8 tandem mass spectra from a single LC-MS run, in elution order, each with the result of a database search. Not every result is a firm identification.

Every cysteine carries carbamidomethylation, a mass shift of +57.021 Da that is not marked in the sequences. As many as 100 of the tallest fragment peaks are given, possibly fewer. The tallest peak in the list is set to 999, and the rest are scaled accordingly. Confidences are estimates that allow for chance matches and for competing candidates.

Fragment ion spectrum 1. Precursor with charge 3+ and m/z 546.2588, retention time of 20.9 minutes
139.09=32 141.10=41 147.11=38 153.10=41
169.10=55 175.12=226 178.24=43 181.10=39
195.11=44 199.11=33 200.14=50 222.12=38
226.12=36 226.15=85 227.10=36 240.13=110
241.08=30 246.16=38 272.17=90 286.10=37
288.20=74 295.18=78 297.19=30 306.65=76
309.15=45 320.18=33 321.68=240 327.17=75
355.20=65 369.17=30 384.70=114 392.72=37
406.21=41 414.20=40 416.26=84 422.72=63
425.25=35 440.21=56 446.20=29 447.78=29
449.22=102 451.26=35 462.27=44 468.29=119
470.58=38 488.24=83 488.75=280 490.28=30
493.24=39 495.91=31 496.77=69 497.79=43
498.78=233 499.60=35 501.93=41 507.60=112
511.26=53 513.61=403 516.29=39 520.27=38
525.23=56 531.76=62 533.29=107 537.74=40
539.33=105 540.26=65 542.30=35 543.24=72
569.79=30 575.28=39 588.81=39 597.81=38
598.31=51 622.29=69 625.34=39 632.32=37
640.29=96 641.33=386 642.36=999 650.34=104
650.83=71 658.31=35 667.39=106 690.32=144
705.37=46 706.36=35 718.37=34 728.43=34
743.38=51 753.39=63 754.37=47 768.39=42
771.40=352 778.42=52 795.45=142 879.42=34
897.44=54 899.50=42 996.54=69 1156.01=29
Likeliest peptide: [Acetyl]-SKSES[Phospho]PKEPEQLR
How sure: 98%
Alternatives: none found
Monoisotopic mass: 1635.7505 Da; Cleavages seen: 8 of 12; Taxon: Mus musculus; Measured neutral mass: 1635.755 Da; Stretches of unproven order: S1-K2, S3-S5, P9-E10
Fragment assignments: 642.36 (y5) | 641.33 (y11-H3PO4²⁺) | 771.40 (y6) | 321.68 (y5²⁺) | 498.78 (y8²⁺) | 175.12 (y1) | 690.32 (y11²⁺) | 384.70 (b7-H3PO4²⁺) | 240.13 (b2-H2O) | 533.29 (y9-H3PO4²⁺) | 449.22 (b8-H3PO4²⁺) | 640.29 (b6-H3PO4) | 226.15 (internal PK) | 416.26 (y3) | 327.17 (b3-H2O) | 288.20 (y2) | 543.24 (b5-H3PO4) | 996.54 (y8) | 540.26 (parent-H2O³⁺) | 355.20 (internal PKE) | 753.39 (y6-H2O) | 897.44 (b8-H3PO4) | 598.31 (y10-H3PO4²⁺ M+1) | 705.37 (y12-H3PO4²⁺) | 768.39 (b7-H3PO4) | 899.50 (y7) | 597.81 (y10-H3PO4²⁺) | 227.10 (internal EP) | 199.11 (internal EP-CO)

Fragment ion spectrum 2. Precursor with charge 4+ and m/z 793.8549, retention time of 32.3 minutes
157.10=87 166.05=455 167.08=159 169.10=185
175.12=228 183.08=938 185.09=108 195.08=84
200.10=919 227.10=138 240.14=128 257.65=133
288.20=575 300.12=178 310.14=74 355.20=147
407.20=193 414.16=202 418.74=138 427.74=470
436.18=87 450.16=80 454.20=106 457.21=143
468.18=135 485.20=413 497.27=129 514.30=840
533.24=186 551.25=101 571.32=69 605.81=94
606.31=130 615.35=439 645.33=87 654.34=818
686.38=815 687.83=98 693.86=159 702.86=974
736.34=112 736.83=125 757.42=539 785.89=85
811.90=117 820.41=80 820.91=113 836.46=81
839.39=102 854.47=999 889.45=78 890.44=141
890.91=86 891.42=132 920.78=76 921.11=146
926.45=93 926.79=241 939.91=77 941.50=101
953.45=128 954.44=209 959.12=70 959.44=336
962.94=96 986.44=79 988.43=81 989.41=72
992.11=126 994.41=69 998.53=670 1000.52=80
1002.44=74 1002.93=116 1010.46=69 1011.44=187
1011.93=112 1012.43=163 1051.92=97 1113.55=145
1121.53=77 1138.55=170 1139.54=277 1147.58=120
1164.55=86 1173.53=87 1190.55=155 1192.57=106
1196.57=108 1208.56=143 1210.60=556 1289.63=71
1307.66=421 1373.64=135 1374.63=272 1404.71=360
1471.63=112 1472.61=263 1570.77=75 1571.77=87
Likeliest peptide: AQPSDNAPEKGNKS[Phospho]PS[Phospho]PPPDGSPAATPEIR
How sure: 70%
Alternatives: AQPS[Phospho]DNAPEKGNKS[Phospho]PSPPPDGSPAATPEIR (15%); AQPS[Phospho]DNAPEKGNKSPS[Phospho]PPPDGSPAATPEIR (15%)
Taxon: Mus musculus; Measured neutral mass: 3171.390 Da
Fragment assignments for the first candidate: 854.47 (y8) | 702.86 (y14²⁺) | 183.08 (b2-NH3) | 200.10 (b2) | 514.30 (y4) | 654.34 (y13²⁺) | 686.38 (y6) | 998.53 (y10) | 288.20 (y2) | 1210.60 (y12) | 757.42 (y7) | 427.74 (y8²⁺) | 615.35 (y5) | 1307.66 (y13) | 485.20 (internal PSDNA) | 1404.71 (y14) | 175.12 (y1) | 414.16 (internal PSDN) | 407.20 (internal PPPD) | 169.10 (internal AP) | 300.12 (internal PSD) | 693.86 (y14-H2O²⁺) | 167.08 (internal PS-H2O) | 355.20 (internal PEK) | 1113.55 (y11) | 418.74 (y8-H2O²⁺) | 227.10 (internal PE) | 257.65 (y4²⁺) | 606.31 (y12²⁺ M+1) | 497.27 (y4-NH3) | 240.14 (internal PAA) | 185.09 (internal PS) | 454.20 (internal PPDGS) | 941.50 (y9) | 551.25 (internal PPPDGS) | 605.81 (y12²⁺) | 157.10 (internal PS-CO) | 645.33 (y13-H2O²⁺) | 1571.77 (y16-H3PO4 M+1) | 785.89 (y16-H3PO4²⁺) | 836.46 (y8-H2O) | 1570.77 (y16-H3PO4) | 310.14 (internal PPD)

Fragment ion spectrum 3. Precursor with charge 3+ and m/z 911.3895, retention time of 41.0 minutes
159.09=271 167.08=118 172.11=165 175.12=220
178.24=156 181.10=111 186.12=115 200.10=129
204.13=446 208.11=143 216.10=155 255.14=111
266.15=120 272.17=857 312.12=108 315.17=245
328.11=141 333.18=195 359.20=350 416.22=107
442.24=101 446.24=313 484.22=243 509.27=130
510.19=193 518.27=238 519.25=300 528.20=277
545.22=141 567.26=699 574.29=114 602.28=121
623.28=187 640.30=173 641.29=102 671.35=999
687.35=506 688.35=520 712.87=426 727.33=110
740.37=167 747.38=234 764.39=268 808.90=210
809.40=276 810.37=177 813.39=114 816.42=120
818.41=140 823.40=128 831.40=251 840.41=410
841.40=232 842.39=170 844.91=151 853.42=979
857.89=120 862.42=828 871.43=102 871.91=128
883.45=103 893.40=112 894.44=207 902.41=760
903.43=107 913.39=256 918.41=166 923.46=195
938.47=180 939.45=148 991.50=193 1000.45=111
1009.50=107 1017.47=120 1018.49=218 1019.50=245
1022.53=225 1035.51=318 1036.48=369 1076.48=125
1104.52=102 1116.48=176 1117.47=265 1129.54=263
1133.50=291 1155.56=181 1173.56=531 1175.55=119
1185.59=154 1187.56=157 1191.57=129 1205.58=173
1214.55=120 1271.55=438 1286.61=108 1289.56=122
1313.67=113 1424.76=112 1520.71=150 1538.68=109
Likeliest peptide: QAEDTISNASSQLSS[Phospho]PPTS[Phospho]PQSSPR
How sure: 65%
Alternatives: QAEDTISNASSQLS[Phospho]SPPTS[Phospho]PQSSPR (25%)
Taxon: Mus musculus; Measured neutral mass: 2731.147 Da
Fragment assignments for the first candidate: 671.35 (y6) | 272.17 (y2) | 567.26 (y10²⁺) | 359.20 (y3) | 1035.51 (y10-H3PO4) | 446.24 (y4) | 1133.50 (y10) | 528.20 (b5-NH3) | 913.39 (b9-NH3) | 315.17 (internal ISN) | 518.27 (y10-H3PO4²⁺) | 175.12 (y1) | 938.47 (y9-H3PO4) | 1116.48 (y10-NH3) | 640.30 (b6-H2O) | 740.37 (y7-H3PO4) | 172.11 (a2) | 545.22 (b5) | 200.10 (b2) | 1289.56 (y12-H3PO4) | 255.14 (y2-NH3) | 727.33 (b7-H2O) | 312.12 (b3-NH3) | 416.22 (internal TISN)

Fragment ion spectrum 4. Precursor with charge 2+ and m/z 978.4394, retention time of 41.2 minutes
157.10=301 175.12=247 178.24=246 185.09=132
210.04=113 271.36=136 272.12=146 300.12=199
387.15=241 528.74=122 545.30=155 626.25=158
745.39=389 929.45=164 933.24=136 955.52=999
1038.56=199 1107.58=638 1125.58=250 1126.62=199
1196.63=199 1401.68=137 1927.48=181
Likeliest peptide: SPSDSSTAST[Phospho]PIAEQIER
How sure: 95%
Alternatives: none found
Monoisotopic mass: 1954.8521 Da; Cleavages seen: 7 of 17; Taxon: Mus musculus; Measured neutral mass: 1954.864 Da; Stretches of unproven order: S1-P2, S5-T10, P11-I12, A13-E14, Q15-E17
Fragment assignments: 955.52 (y8) | 745.39 (y6) | 157.10 (a2) | 1125.58 (y10-H3PO4) | 175.12 (y1) | 387.15 (b4) | 1196.63 (y11-H3PO4) | 300.12 (internal PSD) | 1038.56 (y9-H3PO4) | 929.45 (parent-H3PO4²⁺) | 545.30 (y4) | 272.12 (b3) | 185.09 (b2)

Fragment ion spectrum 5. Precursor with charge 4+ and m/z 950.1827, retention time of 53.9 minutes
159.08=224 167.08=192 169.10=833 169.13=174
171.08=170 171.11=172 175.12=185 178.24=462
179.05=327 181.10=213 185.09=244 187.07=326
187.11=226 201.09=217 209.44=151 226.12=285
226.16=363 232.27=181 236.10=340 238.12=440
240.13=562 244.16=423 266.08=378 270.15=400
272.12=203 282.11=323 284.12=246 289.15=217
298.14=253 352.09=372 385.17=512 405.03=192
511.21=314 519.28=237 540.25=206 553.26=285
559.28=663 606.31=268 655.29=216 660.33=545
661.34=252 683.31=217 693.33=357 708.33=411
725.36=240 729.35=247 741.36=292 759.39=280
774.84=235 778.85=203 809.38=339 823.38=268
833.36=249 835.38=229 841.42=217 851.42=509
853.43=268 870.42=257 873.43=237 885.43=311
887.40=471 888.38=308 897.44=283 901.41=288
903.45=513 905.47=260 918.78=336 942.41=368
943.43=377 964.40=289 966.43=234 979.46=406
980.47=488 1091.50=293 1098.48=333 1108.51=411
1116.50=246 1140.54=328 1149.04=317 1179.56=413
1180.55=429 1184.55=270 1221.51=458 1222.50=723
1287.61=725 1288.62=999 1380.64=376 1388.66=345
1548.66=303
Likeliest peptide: SAT[Phospho]PATDGSATPATDGSVTPATDGSITPATDGSVTPATDR
How sure: 40%
Alternatives: SATPATDGSAT[Phospho]PATDGSVTPATDGSITPATDGSVTPATDR (20%); SATPATDGS[Phospho]ATPATDGSVTPATDGSITPATDGSVTPATDR (10%); SATPAT[Phospho]DGSATPATDGSVTPATDGSITPATDGSVTPATDR (5%)
Measured neutral mass: 3796.702 Da
Fragment assignments for the first candidate: 1288.62 (y13 M+1) | 1287.61 (y13) | 559.28 (y5) | 660.33 (y6) | 903.45 (y9) | 942.41 (b11-H3PO4) | 1388.66 (y14) | 885.43 (y9-H2O) | 759.39 (y7) | 159.08 (b2) | 683.31 (b8-H3PO4) | 175.12 (y1)

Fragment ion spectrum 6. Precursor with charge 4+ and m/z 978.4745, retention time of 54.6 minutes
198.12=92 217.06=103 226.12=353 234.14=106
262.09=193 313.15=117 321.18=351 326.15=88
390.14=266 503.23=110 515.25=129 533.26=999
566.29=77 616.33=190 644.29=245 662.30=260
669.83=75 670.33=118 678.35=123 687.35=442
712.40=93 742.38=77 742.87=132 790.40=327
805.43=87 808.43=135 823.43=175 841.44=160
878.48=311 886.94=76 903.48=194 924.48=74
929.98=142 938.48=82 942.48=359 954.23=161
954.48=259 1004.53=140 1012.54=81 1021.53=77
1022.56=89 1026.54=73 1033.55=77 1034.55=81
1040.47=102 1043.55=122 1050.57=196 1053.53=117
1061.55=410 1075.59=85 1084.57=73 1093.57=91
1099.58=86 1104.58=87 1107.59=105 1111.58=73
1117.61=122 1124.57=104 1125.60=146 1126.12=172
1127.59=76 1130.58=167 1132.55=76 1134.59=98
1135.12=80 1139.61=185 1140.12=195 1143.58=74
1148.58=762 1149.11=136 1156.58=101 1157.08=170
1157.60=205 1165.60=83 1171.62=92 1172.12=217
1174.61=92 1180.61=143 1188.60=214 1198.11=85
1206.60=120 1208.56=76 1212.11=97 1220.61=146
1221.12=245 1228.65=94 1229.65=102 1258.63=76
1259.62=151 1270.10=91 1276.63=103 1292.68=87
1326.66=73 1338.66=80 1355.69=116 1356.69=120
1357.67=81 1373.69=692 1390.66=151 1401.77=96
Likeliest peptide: M[Oxidation]NQLLS[Phospho]RTPALS[Phospho]PQRPLTTQQPQSGTLKEPDSSK
How sure: 55%
Alternatives: M[Oxidation]NQLLSRT[Phospho]PALS[Phospho]PQRPLTTQQPQSGTLKEPDSSK (40%)
Taxon: Mus musculus; Measured neutral mass: 3909.869 Da
Fragment assignments for the first candidate: 533.26 (y5) | 1148.58 (y11) | 1373.69 (y13) | 687.35 (y13²⁺) | 1061.55 (y10) | 942.48 (b8-H3PO4) | 226.12 (internal PQ) | 321.18 (y3) | 790.40 (y7) | 390.14 (b3) | 662.30 (y6) | 1221.12 (b21-H3PO4²⁺ M+1) | 644.29 (y6-H2O) | 903.48 (y8) | 262.09 (b2) | 1157.08 (b20-H3PO4²⁺ M+1) | 1130.58 (y11-H2O) | 841.44 (b7-H3PO4) | 1259.62 (y12-NH3) | 1390.66 (b12-H3PO4) | 1220.61 (b21-H3PO4²⁺) | 1004.53 (y9) | 808.43 (y22³⁺) | 742.87 (y14-NH3²⁺) | 515.25 (y5-H2O) | 678.35 (y13-H2O²⁺) | 1043.55 (y28³⁺) | 1356.69 (y13-H2O M+1) | 313.15 (internal PQS) | 1355.69 (y13-H2O) | 503.23 (b4) | 234.14 (y2) | 1276.63 (y12) | 1040.47 (b8) | 1156.58 (b20-H3PO4²⁺) | 198.12 (internal PQ-CO) | 326.15 (b3-CH4SO) | 1099.58 (y20²⁺) | 1012.54 (y19-H2O²⁺) | 1021.53 (y19²⁺) | 742.38 (y14-H2O²⁺) | 1258.63 (y12-H2O) | 1208.56 (b10) | 1132.55 (b19-H2O²⁺)

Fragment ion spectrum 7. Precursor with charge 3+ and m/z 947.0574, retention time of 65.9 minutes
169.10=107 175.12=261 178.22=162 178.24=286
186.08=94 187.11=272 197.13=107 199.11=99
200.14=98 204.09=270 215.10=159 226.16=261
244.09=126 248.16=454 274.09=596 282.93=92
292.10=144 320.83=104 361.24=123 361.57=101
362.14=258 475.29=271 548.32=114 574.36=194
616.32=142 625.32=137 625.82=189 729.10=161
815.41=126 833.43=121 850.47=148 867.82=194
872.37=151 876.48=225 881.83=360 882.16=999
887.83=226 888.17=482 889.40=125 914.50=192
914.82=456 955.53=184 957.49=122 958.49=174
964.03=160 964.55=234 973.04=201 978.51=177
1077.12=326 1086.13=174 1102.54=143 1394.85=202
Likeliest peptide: DVM[Oxidation]SDETNNEETES[Phospho]PSQEFVNITK
How sure: 60%
Alternatives: DVM[Oxidation]SDETNNEETESPS[Phospho]QEFVNITK (20%)
Measured neutral mass: 2838.150 Da
Fragment assignments for the first candidate: 248.16 (y2) | 187.11 (a2) | 475.29 (y4) | 362.14 (b3) | 574.36 (y5) | 215.10 (b2) | 850.47 (y7) | 616.32 (y11-H3PO4²⁺) | 361.24 (y3)

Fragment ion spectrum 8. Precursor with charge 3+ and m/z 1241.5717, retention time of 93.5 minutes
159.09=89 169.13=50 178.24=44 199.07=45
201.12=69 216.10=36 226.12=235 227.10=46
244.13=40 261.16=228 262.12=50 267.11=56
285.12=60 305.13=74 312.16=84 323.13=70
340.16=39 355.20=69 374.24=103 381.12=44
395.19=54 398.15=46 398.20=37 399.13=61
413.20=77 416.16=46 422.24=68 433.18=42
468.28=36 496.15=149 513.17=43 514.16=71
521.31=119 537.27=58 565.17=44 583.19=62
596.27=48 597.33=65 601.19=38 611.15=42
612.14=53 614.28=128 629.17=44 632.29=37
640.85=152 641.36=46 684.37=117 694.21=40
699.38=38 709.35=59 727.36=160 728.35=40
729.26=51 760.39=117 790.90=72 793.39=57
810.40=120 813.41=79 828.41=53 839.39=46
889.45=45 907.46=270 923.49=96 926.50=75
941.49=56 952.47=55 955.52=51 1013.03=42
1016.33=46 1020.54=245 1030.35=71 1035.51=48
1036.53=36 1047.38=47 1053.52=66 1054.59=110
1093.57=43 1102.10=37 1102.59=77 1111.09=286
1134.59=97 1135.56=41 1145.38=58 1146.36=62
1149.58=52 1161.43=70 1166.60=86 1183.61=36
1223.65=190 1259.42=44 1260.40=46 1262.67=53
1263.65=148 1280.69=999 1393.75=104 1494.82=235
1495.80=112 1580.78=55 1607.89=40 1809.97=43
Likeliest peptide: QSS[Phospho]MDSEGNFNPQPVDTSNITIPEKLEYFINK
How sure: 95%
Alternatives: none found
Monoisotopic mass: 3721.6859 Da; Cleavages seen: 17 of 31; Taxon: Mus musculus; Measured neutral mass: 3721.693 Da; Stretches of unproven order: Q1-S2, S3-N11, P12-Q13, P14-V15, T17-N19, N31-K32
Fragment assignments: 1280.69 (y10) | 1111.09 (y19²⁺) | 226.12 (internal PQ) | 1494.82 (y12) | 261.16 (y2) | 1223.65 (y21²⁺) | 640.85 (y10²⁺) | 1263.65 (y10-NH3) | 614.28 (internal PVDTSN) | 521.31 (y4) | 684.37 (y5) | 760.39 (internal PEKLEY) | 1054.59 (y8) | 1393.75 (y11) | 374.24 (y3) | 1166.60 (y9-NH3) | 312.16 (internal PVD) | 813.41 (y6) | 413.20 (internal PVDT) | 1102.59 (y19-NH3²⁺) | 926.50 (y7) | 355.20 (internal PEK) | 422.24 (internal PQPV) | 1146.36 (b10-NH3) | 285.12 (b3-H3PO4) | 537.27 (internal PQPVD) | 612.14 (b5-NH3) | 1262.67 (y10-H2O) | 955.52 (y16²⁺) | 262.12 (internal NF) | 227.10 (internal PE) | 1260.40 (b11-NH3) | 416.16 (b4-H3PO4) | 199.07 (b2-NH3) | 1259.42 (b11-H2O) | 611.15 (b5-H2O) | 1013.03 (y17²⁺) | 433.18 (internal GNFN) | 244.13 (y2-NH3) | 1607.89 (y13) | 340.16 (internal NPQ) | 1102.10 (y19-H2O²⁺) | 398.20 (y6-H2O²⁺) | 1183.61 (y9) | 468.28 (internal IPEK) | 216.10 (b2)

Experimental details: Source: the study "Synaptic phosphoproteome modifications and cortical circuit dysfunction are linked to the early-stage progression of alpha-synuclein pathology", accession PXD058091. Taxon: Mus musculus. Sample conditions: strain: C57; material: sensorimotor cortex homogenate; treatment: monomeric alpha-synuclein (control); time: 3 months post-injection; extract: phosphopeptide enrichment (PolyMAC). The proteins underwent trypsin digestion. Setup: Orbitrap Fusion Lumos, HCD.